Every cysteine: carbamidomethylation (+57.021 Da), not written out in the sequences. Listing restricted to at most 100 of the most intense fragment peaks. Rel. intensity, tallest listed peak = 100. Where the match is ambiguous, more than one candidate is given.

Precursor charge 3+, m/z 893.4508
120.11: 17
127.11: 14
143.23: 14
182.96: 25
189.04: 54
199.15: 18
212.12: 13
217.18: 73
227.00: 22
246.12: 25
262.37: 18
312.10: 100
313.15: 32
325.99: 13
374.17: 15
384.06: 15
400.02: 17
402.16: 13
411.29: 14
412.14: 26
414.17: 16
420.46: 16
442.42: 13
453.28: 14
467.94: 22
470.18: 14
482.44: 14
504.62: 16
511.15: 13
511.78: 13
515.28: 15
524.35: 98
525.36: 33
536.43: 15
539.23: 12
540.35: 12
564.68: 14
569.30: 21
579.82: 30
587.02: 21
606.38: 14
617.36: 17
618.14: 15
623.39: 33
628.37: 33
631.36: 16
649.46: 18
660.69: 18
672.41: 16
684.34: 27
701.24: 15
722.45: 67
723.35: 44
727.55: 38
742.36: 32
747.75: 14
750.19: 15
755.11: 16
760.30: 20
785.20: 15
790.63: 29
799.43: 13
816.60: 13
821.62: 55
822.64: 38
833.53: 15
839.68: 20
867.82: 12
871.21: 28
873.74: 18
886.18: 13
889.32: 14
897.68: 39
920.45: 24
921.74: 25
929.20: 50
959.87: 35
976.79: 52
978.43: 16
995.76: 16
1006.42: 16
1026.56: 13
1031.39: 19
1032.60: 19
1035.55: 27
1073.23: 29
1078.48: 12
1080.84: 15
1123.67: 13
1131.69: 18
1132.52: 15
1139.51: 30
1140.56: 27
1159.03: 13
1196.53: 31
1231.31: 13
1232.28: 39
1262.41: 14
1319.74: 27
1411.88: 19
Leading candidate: SEAGGPEVSAFVLDNGLDVVVVPDHR
Confidence: 99%
Close rivals: none found
Modified residues: none
Calculated monoisotopic mass: 2677.3348 Da
Mass error: -1.6 ppm
Share of listed intensity explained: 39%
Bond coverage: 13 of 25
Peaks accounted for: y2 or y5++ (312.10), y4 (524.35), b2 (217.18), y6 (722.45), y7 (821.62), a2 (189.04), y18++ (976.79), y16++ (897.68), b8 or y20+++ (727.55), y4 iso1 (525.36), y5 (623.39), b7 (628.37), y23++ (1196.53), y21++ (1139.51), y9 (1035.55), y12 (1319.74), b11 (1032.60), y12++ (660.69), b2-H2O (199.15), b12 or y10-NH3 (1131.69), immonium F (120.11), y7++ (411.29), y5-NH3 (606.38), b5 (402.16)

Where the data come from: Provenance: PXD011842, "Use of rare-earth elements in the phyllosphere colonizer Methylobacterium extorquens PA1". The sample comes from Methylorubrum extorquens PA1. Digested with trypsin. Spectra from Orbitrap Fusion, fragmentation method HCD. Low-resolution MS/MS; allow 0.5 m/z on fragment masses.